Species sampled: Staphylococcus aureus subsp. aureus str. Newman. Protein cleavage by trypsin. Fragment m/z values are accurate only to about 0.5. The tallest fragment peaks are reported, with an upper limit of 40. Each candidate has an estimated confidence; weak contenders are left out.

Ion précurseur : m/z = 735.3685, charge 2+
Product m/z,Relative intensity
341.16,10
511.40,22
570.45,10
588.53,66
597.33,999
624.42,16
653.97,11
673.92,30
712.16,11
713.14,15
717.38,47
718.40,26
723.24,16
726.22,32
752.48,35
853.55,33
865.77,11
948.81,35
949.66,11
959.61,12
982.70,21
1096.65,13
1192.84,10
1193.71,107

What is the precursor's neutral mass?
1468.722 Da, from (m/z − 1.00728) × 2.

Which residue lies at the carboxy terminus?
R, that is, arginine.

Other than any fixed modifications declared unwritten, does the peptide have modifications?
Yes, the peptide carries a heavy SILAC label on R12.

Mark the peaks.
y3 511.40
y4 624.42
y6 752.48
y7 853.55
y8 982.70
y10 1193.71
y10²⁺ 597.33
b6 718.40
b9 959.61
y10-H2O²⁺ 588.53

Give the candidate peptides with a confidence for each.
YLPNETGALYYR(+10)
How sure: very high, 99%
Alternatives: nothing close

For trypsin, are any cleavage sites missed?
Missed sites: 0.

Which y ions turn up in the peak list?
y3, y4, y6, y7, y8 and y10.

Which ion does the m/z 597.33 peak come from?
The annotation at m/z 597.33 is y10²⁺, which stands for the last 10 residues (PNETGALYYR), charge 2+.

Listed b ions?
b6 and b9.